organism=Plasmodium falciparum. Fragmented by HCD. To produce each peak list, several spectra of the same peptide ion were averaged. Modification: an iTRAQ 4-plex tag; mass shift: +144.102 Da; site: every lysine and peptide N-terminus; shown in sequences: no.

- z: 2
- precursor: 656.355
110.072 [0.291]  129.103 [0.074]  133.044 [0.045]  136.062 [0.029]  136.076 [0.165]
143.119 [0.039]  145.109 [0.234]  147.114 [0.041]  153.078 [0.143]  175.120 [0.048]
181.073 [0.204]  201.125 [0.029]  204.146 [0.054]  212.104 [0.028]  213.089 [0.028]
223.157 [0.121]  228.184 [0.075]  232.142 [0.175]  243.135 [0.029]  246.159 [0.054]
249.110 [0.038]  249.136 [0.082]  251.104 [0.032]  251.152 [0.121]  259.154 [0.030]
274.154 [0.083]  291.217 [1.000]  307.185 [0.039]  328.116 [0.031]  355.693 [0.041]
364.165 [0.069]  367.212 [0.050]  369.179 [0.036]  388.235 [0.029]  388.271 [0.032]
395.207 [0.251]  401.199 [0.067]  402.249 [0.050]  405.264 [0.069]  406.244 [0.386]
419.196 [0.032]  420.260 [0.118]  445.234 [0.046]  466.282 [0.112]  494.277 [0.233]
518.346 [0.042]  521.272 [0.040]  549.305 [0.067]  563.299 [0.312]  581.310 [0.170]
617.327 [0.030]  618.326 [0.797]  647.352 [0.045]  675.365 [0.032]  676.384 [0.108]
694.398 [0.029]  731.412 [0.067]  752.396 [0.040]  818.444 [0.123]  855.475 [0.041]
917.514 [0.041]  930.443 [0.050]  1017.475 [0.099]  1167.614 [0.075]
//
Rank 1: SYVSIPDDK (firm)
Calculated monoisotopic mass: 1310.6962 Da | Matched intensity: 63% | Backbone bonds with an ion: 8 of 8 | Source protein: Falcipain-3 (FP3, Q8IIL0) | Protein's organism: Plasmodium falciparum | Residues the ladder does not order: none
Peak labels:
- imm Y, 136.076
- tag ion, 145.109
- internal SI, 201.125
- a1+, 204.146
- internal PD, 213.089
- b1+, 232.142
- y1+, 291.217
- internal PDD, 328.116
- a2+, 367.212
- y2-H2O+, 388.235
- b2+, 395.207
- y2+, 406.244
- a3+, 466.282
- b3+, 494.277
- y3+, 521.272
- b4-H2O+, 563.299
- b4+, 581.310
- y4+, 618.326
- precursor-H2O++, 647.352
- b5-H2O+, 676.384
- b5+, 694.398
- y5+, 731.412
- y6+, 818.444
- y7+, 917.514